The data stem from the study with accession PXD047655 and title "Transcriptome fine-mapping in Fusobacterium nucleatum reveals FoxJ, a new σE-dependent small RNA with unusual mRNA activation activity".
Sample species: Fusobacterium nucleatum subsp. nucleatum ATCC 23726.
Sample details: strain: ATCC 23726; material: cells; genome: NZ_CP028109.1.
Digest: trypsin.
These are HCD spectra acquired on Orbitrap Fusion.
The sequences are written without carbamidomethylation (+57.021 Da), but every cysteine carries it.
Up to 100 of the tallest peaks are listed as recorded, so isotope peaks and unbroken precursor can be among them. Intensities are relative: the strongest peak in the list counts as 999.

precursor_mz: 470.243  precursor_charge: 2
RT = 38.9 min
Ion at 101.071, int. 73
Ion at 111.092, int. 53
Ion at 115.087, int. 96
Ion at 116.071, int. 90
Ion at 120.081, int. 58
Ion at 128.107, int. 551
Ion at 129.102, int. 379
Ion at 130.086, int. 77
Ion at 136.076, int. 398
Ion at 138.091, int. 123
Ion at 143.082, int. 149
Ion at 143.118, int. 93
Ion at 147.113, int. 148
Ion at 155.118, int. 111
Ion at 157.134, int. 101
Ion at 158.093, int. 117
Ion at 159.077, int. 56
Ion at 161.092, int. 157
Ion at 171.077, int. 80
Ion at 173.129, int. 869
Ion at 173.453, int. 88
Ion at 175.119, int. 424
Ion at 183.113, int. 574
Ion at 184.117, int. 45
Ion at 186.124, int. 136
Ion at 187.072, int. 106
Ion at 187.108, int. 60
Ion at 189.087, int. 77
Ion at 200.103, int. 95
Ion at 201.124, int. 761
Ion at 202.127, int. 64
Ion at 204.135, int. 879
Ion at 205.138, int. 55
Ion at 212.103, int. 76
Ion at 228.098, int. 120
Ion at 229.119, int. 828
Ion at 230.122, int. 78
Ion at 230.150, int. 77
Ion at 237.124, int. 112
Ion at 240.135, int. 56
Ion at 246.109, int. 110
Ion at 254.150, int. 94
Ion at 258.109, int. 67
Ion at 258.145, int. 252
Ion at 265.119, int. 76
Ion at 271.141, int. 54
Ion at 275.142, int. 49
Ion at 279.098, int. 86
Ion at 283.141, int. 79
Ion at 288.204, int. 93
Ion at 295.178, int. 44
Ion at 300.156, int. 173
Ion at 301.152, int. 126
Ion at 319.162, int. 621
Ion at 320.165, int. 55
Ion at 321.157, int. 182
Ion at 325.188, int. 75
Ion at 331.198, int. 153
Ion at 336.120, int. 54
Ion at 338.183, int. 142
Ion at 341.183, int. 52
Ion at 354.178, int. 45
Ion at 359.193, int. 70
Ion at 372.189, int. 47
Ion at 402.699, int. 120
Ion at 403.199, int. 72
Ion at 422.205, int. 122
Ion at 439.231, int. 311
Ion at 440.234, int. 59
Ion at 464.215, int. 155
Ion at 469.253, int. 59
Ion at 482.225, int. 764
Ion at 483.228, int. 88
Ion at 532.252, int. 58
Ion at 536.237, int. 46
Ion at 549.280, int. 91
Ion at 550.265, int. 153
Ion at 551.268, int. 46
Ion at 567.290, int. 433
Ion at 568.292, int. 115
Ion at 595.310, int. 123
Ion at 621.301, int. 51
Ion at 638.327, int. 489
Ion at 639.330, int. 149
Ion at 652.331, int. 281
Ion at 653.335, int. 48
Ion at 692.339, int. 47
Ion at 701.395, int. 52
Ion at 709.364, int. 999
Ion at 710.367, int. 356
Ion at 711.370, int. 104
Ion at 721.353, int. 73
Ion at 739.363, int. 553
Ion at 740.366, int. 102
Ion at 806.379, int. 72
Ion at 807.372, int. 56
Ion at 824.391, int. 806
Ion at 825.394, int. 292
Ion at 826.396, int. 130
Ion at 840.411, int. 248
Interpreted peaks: 147.113 = y(1)+ | 204.135 = y(2)+ | 319.162 = y(3)+ | 482.225 = y(4)+ | 595.310 = y(5)+ | 652.331 = y(6)+ | 739.363 = y(7)+ | 840.411 = y(8)+ | 201.124 = b(2)+ | 129.102 = y(1)-H2O+ | 130.086 = y(1)-NH3+ | 186.124 = y(2)-H2O+ | 187.108 = y(2)-NH3+ | 301.152 = y(3)-H2O+ | 464.215 = y(4)-H2O+ | 721.353 = y(7)-H2O+ | 183.113 = b(2)-H2O+ | 173.129 = a(2)+ | 228.098 = internal-TSG-H2O | 240.135 = internal-SGI-H2O | 246.109 = internal-TSG | 258.145 = internal-SGI | 336.120 = internal-YDG | 359.193 = internal-TSGI | 136.076 = imm. Y | 184.117 = b(2)-H2O+ M+1 | 202.127 = b(2)+ M+1 | 205.138 = y(2)+ M+1 | 320.165 = y(3)+ M+1 | 483.228 = y(4)+ M+1 | 653.335 = y(6)+ M+1 | 740.366 = y(7)+ M+1
Top hit: VTSGIYDGK, probability 99%
PTMs: none | Molecular formula: C41H66N10O15 | Calculated mass: 938.4709 Da | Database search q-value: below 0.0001 | Species: Fusobacterium nucleatum | Observed mass: 938.471 Da | Order taken from the database: none
Probably co-isolated: LDAAQTYR [z=2] - 175.119 = y(1)+ | 229.119 = b(2)+ | 300.156 = b(3)+ | 338.183 = y(2)+ | 439.231 = y(3)+ | 567.290 = y(4)+ | 638.327 = y(5)+ | 709.364 = y(6)+ | 824.391 = y(7)+